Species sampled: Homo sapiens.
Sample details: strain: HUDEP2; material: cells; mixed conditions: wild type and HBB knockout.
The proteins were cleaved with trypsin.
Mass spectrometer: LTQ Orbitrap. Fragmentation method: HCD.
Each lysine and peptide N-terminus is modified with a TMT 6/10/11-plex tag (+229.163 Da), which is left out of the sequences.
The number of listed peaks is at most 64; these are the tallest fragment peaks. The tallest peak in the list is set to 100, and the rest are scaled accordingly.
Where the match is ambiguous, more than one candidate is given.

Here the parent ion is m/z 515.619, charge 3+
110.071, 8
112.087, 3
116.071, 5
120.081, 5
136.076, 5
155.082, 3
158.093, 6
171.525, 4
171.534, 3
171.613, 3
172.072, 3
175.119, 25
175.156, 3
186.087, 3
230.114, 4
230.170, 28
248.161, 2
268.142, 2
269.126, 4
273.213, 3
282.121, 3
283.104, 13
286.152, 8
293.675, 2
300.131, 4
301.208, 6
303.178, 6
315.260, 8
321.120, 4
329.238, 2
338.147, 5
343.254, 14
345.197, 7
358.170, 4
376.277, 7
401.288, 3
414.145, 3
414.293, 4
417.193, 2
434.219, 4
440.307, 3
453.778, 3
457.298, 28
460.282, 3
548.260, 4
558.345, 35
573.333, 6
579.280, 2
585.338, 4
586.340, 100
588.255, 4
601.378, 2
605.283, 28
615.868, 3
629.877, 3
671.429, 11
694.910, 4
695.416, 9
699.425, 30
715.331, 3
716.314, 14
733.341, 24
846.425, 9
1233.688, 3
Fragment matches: 112.087 immonium R-NH3; 158.093 y1-NH3; 172.072 internal-GN; 175.119 y1; 186.087 internal-QG; 230.170 tag ion; 286.152 y2-NH3; 300.131 internal-QGN; 303.178 y2; 315.260 a1; 343.254 b1; 417.193 y3-NH3; 434.219 y3; 457.298 b2; 548.260 y4; 558.345 a3; 586.340 b3; 588.255 y5-NH3; 605.283 y5; 671.429 a4; 699.425 b4; 716.314 y6-NH3; 733.341 y6; 846.425 y7
Putative IDs:
1. INELIQGNMQR [0.99]
Modified residues: only the fixed ones | Chemical formula: C62[13C]4H114N19[15N]O20S | Calculated monoisotopic mass: 1543.8344 Da | Matched intensity: 71% | Bonds covered: 10 of 10 | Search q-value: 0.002 | Observed mass: 1543.835 Da